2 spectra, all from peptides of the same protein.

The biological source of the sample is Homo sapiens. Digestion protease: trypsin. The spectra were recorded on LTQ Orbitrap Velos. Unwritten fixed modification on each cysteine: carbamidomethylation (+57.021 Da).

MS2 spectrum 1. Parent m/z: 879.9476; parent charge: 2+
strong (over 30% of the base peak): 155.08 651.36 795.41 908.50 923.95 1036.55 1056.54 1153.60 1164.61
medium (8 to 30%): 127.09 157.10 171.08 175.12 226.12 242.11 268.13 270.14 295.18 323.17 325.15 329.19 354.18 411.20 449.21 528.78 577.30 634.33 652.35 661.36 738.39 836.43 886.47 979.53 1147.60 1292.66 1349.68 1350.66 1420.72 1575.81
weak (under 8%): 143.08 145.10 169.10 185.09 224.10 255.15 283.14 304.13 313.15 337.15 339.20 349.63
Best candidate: SPGPAGQQGAIGSPGPAGPR (secure, 99%)
Assigned peaks:
- y1 +R, 175.12
- y3 +GP, 329.19
- y7, 651.36
- y8 +S, 738.39
- y9 +G, 795.41
- y10 +I, 908.50
- y11 +A, 979.53
- y12 +G, 1036.55
- y13 +Q, 1164.61
- y14 +Q, 1292.66
- y15 +G, 1349.68
- y16 +A, 1420.72
- y19++ +PGP, 836.43
- b2 +SP, 185.09
- b3 +G, 242.11
- y2-NH3, 255.15
- y7-NH3, 634.33
- y13-NH3, 1147.60
- b3-H2O, 224.10
- b6-H2O, 449.21
- a2, 157.10
- PG-CO internal, 127.09
- PG internal, 155.08
- PA internal, 169.10
- GPA internal, 226.12
- GPAG internal, 283.14
- PGPA internal, 323.17
- PAGQ internal, 354.18

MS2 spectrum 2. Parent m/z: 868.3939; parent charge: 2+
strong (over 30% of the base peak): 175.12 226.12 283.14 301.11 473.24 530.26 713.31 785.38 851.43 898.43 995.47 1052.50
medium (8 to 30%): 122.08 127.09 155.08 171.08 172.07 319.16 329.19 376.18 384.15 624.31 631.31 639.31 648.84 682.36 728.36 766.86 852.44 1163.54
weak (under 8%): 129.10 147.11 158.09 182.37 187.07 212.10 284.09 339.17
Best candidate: NGETGPQGPP(ox)GPTGPGGDK (probable, 90%)
Assigned peaks:
- y1 +K, 147.11
- y3 +GD, 319.16
- y4 +G, 376.18
- y5 +P, 473.24
- y6 +G, 530.26
- y7 +T, 631.31
- y8 +P, 728.36
- y9 +G, 785.38
- y10 +P(ox), 898.43
- y11 +P, 995.47
- y12 +G, 1052.50
- y14++ +PQ, 639.31
- b2 +NG, 172.07
- b3 +E, 301.11
- y1-H2O, 129.10
- y13-NH3, 1163.54
- b3-NH3, 284.09
- b4-H2O, 384.15
- GP-CO internal, 127.09
- GP internal, 155.08
- P(ox)G internal, 171.08
- GE internal, 187.07
- GPG internal, 212.10
- PQ internal, 226.12
- GPQ internal, 283.14

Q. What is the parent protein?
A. Collagen alpha-1(III) chain (COL3A1, P02461).

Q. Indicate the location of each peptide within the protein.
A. NGETGPQGPPGPTGPGGDK (611-629), SPGPAGQQGAIGSPGPAGPR (1120-1139).

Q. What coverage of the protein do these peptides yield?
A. 39 of 1466 residues (3%).